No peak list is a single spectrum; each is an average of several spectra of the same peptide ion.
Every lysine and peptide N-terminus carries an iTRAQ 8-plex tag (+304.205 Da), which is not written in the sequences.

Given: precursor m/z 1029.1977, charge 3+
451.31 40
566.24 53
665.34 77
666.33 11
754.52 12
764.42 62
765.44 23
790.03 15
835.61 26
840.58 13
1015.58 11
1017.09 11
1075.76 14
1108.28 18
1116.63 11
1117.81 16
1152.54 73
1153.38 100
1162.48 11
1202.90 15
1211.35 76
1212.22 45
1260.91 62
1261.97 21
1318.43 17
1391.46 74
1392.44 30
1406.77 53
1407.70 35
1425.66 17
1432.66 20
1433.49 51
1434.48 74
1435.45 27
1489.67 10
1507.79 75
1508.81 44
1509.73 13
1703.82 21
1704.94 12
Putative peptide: ANWGTTQDDITPVTEESTAVVDK
Probability: 0.90
Modified residues: only the fixed ones; Formula: C119[13C]14H213N33[15N]2O48; Calculated monoisotopic mass: 3084.5713 Da; Explained intensity: 59%; Backbone bonds with an ion: 10 of 22; Organism: Arabidopsis thaliana; Residues whose order the peaks leave open: A1-I10, P12-V13, T14-E15, E16-S17
Annotated peaks: {"y1": 451.31, "y2": 566.24, "y3": 665.34, "y3 iso1": 666.33, "b11++": 754.52, "y4": 764.42, "y4 iso1": 765.44, "y12++": 790.03, "y5": 835.61, "y13++": 840.58, "b17++": 1075.76, "y8": 1152.54, "b20++": 1211.35, "b21++": 1260.91, "b22++": 1318.43, "b10": 1406.77, "b10 iso1": 1407.70, "b11-H2O": 1489.67, "b11": 1507.79, "b11 iso1": 1508.81, "b13": 1703.82, "b13 iso1": 1704.94}

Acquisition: organism=Arabidopsis thaliana. The experiment used CID for fragmentation. The fragment scans are low resolution (about ±0.5 m/z).